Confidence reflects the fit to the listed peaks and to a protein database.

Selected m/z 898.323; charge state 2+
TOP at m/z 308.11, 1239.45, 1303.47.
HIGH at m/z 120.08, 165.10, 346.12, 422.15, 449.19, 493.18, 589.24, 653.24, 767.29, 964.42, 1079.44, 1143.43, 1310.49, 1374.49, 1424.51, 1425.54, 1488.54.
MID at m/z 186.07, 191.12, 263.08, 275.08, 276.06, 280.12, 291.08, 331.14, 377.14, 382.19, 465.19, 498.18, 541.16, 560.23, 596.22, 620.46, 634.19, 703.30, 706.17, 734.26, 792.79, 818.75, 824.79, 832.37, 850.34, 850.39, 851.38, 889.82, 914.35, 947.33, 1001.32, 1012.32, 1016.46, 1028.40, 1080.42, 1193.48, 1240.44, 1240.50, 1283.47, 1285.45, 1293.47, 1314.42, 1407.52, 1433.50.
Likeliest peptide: FC[Carbamidomethyl]NAC[Carbamidomethyl]DNFNGM[Oxidation]NC[Carbamidomethyl]R - confident, 99%
Formula: C69H102N24O25S4 | Theoretical neutral mass: 1794.6331 Da | Bonds covered: 11 of 13 | Order taken from the database: N12-R14
Interpreted peaks:
449.19  y3
596.22  y4
653.24  y5
767.29  y6
914.35  y7
1028.40  y8
1143.43  y9
1303.47  y10
1374.49  y11
1488.54  y12
824.79  y13^2+
308.11  b2
422.15  b3
493.18  b4
1239.45  y10-CH4SO
1285.45  y10-H2O
1310.49  y11-CH4SO
792.79  y13-CH4SO^2+
1012.32  b8-NH3
280.12  a2
465.19  a4
889.82  p-NH3^2+
346.12  internal C[Carbamidomethyl]NA
120.08  imm F

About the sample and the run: The sample was obtained from Sus scrofa domesticus. The sample: material: spermatozoa. The digestion used trypsin. Measurements were performed with TripleTOF 5600 as the instrument.